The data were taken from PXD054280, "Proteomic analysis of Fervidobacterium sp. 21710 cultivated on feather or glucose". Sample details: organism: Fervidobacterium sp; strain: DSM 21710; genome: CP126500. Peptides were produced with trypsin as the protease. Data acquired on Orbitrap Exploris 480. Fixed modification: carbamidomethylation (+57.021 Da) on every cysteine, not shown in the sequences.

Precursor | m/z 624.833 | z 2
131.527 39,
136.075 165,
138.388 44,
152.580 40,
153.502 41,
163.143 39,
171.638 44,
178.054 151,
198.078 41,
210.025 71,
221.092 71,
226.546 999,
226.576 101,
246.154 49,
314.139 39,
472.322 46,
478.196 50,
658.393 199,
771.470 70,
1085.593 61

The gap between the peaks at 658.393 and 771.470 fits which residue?
Difference 113.077, in line with leucine or isoleucine (L/I) (residue mass 113.084).

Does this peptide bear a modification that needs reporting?
No, nothing to report.

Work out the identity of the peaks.
136.075: immonium Y
221.092: b2
246.154: y2
472.322: y4
478.196: b4
658.393: y6
771.470: y7
1085.593: y10

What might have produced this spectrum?
YGEQIGELIAR 0.99